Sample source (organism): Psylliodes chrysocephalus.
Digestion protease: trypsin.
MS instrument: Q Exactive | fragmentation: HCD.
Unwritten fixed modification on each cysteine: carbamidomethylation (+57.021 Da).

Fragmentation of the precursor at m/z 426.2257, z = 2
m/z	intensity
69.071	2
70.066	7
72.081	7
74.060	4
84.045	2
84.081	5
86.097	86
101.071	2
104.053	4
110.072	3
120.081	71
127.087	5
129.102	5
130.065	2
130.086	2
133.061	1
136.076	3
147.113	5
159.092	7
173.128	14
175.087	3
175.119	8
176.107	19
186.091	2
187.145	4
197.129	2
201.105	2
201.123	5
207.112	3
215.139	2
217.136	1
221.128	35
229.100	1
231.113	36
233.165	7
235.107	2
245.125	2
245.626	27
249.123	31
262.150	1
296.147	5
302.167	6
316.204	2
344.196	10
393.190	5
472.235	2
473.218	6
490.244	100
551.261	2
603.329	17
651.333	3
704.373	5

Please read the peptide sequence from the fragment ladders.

Precursor: m/z 426.2257; charge: 2+; neutral mass: 850.437 Da.

The y-ion series, read from the C-terminus, with a start of 19.018 (water plus a proton):
y1 175.119: +156.101 = R
y2 262.150: +87.031 = S
y3 393.190: +131.040 = M
y4 490.244: +97.054 = P
y5 603.329: +113.085 = L/I
y6 704.373: +101.044 = T
Intact peptide (MH+) less the final y ion: 147.07 = F

FTIPMSR matches; calculated mass 850.437 Da. These steps cannot tell L from I.

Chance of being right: 99%
Peak annotations: 70.066 Imm-P | 74.060 Imm-T | 86.097 Imm-L/I | 104.053 Imm-M | 120.081 Imm-F | 175.119 y1 | 187.145 internal-TI-CO | 197.129 internal-TI-H2O | 201.105 internal-PM-CO | 215.139 internal-TI | 221.128 a2 | 229.100 internal-PM | 231.113 b2-H2O | 245.125 y2-NH3 | 245.626 y4²⁺ | 249.123 b2 | 262.150 y2 | 302.167 y5²⁺ | 344.196 b3-H2O | 393.190 y3 | 472.235 y4-H2O | 473.218 y4-NH3 | 490.244 y4 | 603.329 y5 | 704.373 y6